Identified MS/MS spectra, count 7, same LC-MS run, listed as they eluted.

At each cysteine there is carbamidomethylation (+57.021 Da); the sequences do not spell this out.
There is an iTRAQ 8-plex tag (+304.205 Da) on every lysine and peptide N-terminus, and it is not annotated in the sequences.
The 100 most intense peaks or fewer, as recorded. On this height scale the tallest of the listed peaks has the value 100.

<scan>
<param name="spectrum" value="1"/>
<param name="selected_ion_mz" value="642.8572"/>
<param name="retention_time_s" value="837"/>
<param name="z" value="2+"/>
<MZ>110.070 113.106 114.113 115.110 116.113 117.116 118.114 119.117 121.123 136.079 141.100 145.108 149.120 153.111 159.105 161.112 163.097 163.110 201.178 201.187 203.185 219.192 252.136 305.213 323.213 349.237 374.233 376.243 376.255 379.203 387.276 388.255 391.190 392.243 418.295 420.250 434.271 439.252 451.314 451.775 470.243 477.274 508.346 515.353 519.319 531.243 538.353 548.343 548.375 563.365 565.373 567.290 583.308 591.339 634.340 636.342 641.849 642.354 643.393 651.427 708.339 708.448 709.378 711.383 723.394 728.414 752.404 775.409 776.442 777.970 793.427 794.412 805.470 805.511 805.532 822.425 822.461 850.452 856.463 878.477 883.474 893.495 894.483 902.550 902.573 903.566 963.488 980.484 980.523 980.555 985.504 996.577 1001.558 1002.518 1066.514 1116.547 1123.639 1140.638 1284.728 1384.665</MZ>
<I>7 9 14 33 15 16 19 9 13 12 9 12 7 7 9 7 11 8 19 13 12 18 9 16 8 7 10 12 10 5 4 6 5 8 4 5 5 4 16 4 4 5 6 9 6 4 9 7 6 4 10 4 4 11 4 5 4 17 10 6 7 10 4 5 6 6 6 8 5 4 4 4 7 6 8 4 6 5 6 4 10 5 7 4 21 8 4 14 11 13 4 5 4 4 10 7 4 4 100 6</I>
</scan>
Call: SAVSYALNR, probability 90%
Intensity explained: 21%
Identified fragments:
- y5, 636.342
- y7 +VS, 822.461
- y8 +A, 893.495
- b1 +S, 392.243
- b6, 883.474
- b7 +L, 996.577
- precursor-NH3²⁺, 634.340
- cleaved tag, 305.213
- tag reporter, 113.106
- tag reporter, 114.113
- tag reporter, 115.110
- tag reporter, 116.113
- tag reporter, 117.116
- tag reporter, 118.114
- tag reporter, 119.117
- tag reporter, 121.123

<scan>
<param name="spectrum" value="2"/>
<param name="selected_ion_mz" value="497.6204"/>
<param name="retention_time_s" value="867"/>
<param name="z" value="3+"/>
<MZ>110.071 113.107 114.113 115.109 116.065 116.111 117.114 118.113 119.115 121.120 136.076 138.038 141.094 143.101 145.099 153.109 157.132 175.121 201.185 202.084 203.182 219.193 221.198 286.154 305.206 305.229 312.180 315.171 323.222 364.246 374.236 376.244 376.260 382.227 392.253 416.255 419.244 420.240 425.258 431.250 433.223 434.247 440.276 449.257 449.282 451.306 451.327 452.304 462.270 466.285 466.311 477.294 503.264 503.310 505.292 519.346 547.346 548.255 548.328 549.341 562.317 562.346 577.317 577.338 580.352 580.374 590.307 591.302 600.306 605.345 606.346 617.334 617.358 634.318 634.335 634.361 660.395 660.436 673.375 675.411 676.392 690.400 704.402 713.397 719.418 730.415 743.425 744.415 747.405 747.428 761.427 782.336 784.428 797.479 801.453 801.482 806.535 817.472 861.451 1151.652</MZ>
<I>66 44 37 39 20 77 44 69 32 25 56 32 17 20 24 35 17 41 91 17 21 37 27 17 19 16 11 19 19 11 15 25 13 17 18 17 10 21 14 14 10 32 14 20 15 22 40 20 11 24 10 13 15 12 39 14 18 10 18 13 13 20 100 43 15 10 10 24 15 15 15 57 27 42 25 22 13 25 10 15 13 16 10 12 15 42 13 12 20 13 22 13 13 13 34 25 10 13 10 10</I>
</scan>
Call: SGQIALNSIQR, probability 99%
Intensity explained: 36%
Identified fragments:
- y1 +R, 175.121
- y3 +IQ, 416.255
- y5 +NS, 617.334
- y6 +L, 730.415
- y7 +A, 801.453
- b3 +SGQ, 577.317
- b4 +I, 690.400
- b5 +A, 761.427
- y2-NH3, 286.154
- y5-NH3, 600.306
- y6-NH3, 713.397
- y7-NH3, 784.428
- y8-NH3²⁺, 449.257
- b2-H2O, 431.250
- b4-NH3, 673.375
- b5-H2O, 743.425
- b5-NH3, 744.415
- a1, 364.246
- a3, 549.341
- tag reporter, 113.107
- tag reporter, 114.113
- tag reporter, 115.109
- tag reporter, 116.111
- tag reporter, 117.114
- tag reporter, 118.113
- tag reporter, 119.115
- tag reporter, 121.120
Probable second peptide in the scan: DNGLLLHIHR (3+), giving y3 425.258, y4 562.317, b3 591.302, b5 817.472

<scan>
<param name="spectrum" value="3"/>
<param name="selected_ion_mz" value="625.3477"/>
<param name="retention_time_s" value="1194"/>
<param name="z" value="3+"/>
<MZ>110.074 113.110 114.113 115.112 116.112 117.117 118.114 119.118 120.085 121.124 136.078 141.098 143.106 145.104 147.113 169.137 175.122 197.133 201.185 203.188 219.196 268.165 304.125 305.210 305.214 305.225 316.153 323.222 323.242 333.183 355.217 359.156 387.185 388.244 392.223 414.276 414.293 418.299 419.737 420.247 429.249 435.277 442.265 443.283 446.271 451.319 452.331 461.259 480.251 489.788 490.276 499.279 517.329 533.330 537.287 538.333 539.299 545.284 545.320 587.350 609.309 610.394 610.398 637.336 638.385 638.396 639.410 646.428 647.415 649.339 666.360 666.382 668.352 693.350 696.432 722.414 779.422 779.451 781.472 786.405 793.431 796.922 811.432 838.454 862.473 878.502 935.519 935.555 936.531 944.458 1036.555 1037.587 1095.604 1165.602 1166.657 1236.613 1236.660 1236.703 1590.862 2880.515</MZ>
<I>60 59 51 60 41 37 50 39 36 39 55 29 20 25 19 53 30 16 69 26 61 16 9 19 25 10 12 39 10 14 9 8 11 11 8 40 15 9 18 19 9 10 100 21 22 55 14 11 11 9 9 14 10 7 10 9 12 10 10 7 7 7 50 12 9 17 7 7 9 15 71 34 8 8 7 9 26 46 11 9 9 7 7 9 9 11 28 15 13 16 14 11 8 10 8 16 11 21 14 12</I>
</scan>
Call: HPVAETGVIGYIGTR, probability 99%
Intensity explained: 50%
Identified fragments:
- y1 +R, 175.122
- y3 +GT, 333.183
- y4 +I, 446.271
- y6 +GY, 666.360
- y7 +I, 779.451
- y8 +V, 878.502
- y9 +G, 935.519
- y10 +T, 1036.555
- y11 +E, 1165.602
- y12 +A, 1236.660
- y13²⁺ +V, 668.352
- b1 +H, 442.265
- b3 +PV, 638.396
- b4²⁺ +A, 355.217
- b5 +E, 838.454
- b5²⁺, 419.737
- b8 +TGV, 1095.604
- y4-NH3, 429.249
- y6-NH3, 649.339
- b6-H2O²⁺, 461.259
- b8-H2O²⁺, 539.299
- a1, 414.276
- a3, 610.398
- PVA internal, 268.165
- AETG internal, 359.156
- ETGV internal, 387.185
- H immonium, 110.074
- Y immonium, 136.078
- cleaved tag, 305.210
- tag reporter, 113.110
- tag reporter, 114.113
- tag reporter, 115.112
- tag reporter, 116.112
- tag reporter, 117.117
- tag reporter, 118.114
- tag reporter, 119.118

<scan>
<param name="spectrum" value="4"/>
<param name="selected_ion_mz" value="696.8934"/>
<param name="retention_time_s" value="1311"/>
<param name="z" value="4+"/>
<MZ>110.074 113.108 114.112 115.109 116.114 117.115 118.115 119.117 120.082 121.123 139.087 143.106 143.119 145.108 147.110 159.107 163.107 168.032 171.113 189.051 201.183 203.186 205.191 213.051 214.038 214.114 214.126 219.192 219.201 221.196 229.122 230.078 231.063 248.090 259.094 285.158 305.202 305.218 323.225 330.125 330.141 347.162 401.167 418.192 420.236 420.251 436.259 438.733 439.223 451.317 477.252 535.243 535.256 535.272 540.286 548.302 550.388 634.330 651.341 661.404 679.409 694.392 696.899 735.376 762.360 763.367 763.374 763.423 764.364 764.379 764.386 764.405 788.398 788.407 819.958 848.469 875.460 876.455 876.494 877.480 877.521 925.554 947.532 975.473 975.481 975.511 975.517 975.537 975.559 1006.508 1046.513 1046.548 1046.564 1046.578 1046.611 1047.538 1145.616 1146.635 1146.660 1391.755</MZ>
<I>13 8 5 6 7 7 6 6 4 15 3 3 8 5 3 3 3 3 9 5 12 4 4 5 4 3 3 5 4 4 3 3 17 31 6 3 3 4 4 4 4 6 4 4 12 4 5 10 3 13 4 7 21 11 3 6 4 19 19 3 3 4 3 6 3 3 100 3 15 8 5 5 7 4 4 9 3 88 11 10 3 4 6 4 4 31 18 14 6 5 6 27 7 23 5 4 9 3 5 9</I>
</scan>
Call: MSQHFASLKPGDVVEVK, probability 90%
Intensity explained: 19%
Identified fragments:
- y1 +K, 451.317
- y2 +V, 550.388
- y8, 1146.660
- y12²⁺, 925.554
- b1 +M, 436.259
- b3 +SQ, 651.341
- b4 +H, 788.407
- b6 +FA, 1006.508
- b9²⁺ +SLK, 819.958
- y3-H2O, 661.404
- y6-NH3, 975.559
- b3-NH3, 634.330
- precursor⁴⁺, 696.899
- H immonium, 110.074
- tag reporter, 113.108
- tag reporter, 114.112
- tag reporter, 115.109
- tag reporter, 116.114
- tag reporter, 117.115
- tag reporter, 118.115
- tag reporter, 119.117
- tag reporter, 121.123

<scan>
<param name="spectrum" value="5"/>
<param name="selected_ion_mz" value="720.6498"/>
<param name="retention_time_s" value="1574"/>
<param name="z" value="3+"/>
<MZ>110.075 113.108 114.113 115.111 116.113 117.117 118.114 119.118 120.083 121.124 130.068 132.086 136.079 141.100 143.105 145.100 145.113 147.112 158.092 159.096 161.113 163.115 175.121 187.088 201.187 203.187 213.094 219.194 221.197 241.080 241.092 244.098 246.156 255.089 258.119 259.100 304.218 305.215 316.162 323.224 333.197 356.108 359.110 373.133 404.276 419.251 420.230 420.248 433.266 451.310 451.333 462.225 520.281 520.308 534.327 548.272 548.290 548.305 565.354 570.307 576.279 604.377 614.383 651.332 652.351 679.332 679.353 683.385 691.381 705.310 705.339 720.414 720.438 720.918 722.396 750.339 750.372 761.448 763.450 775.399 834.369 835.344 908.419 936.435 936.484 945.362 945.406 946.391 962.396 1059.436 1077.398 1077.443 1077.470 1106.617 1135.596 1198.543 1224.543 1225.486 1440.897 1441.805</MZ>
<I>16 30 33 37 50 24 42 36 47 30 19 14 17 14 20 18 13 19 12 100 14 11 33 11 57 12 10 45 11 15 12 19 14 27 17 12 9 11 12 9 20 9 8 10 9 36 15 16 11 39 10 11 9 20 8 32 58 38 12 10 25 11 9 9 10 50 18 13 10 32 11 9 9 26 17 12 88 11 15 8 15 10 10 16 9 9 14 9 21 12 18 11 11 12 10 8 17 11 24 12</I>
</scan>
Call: NEMAWFDQEENESAR, probability 99%
Intensity explained: 37%
Identified fragments:
- y1 +R, 175.121
- y2 +A, 246.156
- y4 +ES, 462.225
- y5 +N, 576.279
- y6 +E, 705.310
- y7 +E, 834.369
- y8 +Q, 962.396
- y9 +D, 1077.443
- b1 +N, 419.251
- b2 +E, 548.305
- b3 +M, 679.332
- b4 +A, 750.372
- b5 +W, 936.435
- b7 +FD, 1198.543
- y1-NH3, 158.092
- y3-NH3, 316.162
- y8-NH3, 945.406
- y9-H2O, 1059.436
- a2, 520.308
- a3, 651.332
- DQE internal, 373.133
- tag reporter, 113.108
- tag reporter, 114.113
- tag reporter, 115.111
- tag reporter, 116.113
- tag reporter, 117.117
- tag reporter, 118.114
- tag reporter, 119.118

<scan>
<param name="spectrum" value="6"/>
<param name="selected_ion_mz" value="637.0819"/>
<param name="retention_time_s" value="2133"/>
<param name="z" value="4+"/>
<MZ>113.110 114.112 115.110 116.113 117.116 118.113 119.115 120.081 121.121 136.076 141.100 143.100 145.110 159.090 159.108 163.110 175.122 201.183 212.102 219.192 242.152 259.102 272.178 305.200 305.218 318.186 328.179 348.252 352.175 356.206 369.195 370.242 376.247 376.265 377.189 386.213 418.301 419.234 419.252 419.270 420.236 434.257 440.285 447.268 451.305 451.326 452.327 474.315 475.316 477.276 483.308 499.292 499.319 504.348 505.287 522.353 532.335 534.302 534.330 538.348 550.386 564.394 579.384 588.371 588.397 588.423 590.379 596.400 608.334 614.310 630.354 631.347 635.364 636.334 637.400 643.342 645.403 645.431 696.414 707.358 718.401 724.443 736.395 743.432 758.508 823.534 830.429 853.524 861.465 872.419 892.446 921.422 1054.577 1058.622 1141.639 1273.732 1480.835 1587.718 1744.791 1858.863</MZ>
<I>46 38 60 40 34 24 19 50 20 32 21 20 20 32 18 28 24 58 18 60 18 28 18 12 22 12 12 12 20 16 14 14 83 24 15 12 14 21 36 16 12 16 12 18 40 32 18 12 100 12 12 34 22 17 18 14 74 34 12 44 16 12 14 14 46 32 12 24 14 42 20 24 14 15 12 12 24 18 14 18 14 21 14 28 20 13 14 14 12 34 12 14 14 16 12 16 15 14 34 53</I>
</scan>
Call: AVLVDGVSRVEEDEEDLNPR, probability 90%
Intensity explained: 30%
Identified fragments:
- y1 +R, 175.122
- y3 +NP, 386.213
- y4 +L, 499.292
- y7 +EED, 872.419
- y13, 1587.718
- y16 +DGV, 1858.863
- b1 +A, 376.247
- b2 +V, 475.316
- b3 +L, 588.397
- y3-NH3, 369.195
- y16-NH3²⁺, 921.422
- a1, 348.252
- tag reporter, 113.110
- tag reporter, 114.112
- tag reporter, 115.110
- tag reporter, 116.113
- tag reporter, 117.116
- tag reporter, 118.113
- tag reporter, 119.115
- tag reporter, 121.121

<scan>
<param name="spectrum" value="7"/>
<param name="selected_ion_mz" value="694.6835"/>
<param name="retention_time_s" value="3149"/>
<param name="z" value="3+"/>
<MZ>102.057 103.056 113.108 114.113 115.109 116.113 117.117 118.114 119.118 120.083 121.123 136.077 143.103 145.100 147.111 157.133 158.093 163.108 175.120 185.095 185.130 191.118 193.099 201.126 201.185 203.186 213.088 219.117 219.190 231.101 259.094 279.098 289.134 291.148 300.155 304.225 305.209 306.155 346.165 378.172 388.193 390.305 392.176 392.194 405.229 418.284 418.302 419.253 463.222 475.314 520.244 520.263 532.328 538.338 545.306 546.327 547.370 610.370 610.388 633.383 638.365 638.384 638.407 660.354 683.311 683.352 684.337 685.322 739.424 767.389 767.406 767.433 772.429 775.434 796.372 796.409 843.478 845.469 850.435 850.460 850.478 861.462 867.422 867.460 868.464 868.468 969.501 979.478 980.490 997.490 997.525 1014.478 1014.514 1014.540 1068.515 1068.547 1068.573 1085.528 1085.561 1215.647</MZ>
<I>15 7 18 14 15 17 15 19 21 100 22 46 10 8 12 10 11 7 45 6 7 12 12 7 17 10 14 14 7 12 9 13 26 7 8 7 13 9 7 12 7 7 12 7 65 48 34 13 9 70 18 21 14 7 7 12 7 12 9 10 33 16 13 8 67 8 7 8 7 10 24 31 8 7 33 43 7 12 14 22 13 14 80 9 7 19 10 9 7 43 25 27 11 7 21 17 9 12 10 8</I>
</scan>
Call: LGYETEAFAIYDVMR, probability 99%
Intensity explained: 53%
Identified fragments:
- y1 +R, 175.120
- y2 +M, 306.155
- y3 +V, 405.229
- y4 +D, 520.263
- y5 +Y, 683.311
- y6 +I, 796.409
- y7 +A, 867.460
- y8 +F, 1014.514
- y9 +A, 1085.561
- b1 +L, 418.302
- b2 +G, 475.314
- b3 +Y, 638.384
- b4 +E, 767.433
- b5 +T, 868.468
- b6 +E, 997.525
- b7 +A, 1068.547
- b8 +F, 1215.647
- y1-NH3, 158.093
- y2-NH3, 289.134
- y7-NH3, 850.435
- y8-NH3, 997.490
- y9-NH3, 1068.515
- b5-H2O, 850.460
- a1, 390.305
- a3, 610.388
- AI-CO internal, 157.133
- AI internal, 185.130
- ET-H2O internal, 213.088
- ET internal, 231.101
- YD internal, 279.098
- AIYD internal, 463.222
- E immonium, 102.057
- Y immonium, 136.077
- tag reporter, 113.108
- tag reporter, 114.113
- tag reporter, 115.109
- tag reporter, 116.113
- tag reporter, 117.117
- tag reporter, 118.114
- tag reporter, 119.118
- tag reporter, 121.123
- y7 isotope, 868.464

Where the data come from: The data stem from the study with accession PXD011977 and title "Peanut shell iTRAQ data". Sample origin: Arachis hypogaea. Proteolysis was carried out with trypsin. Measured on TripleTOF 5600.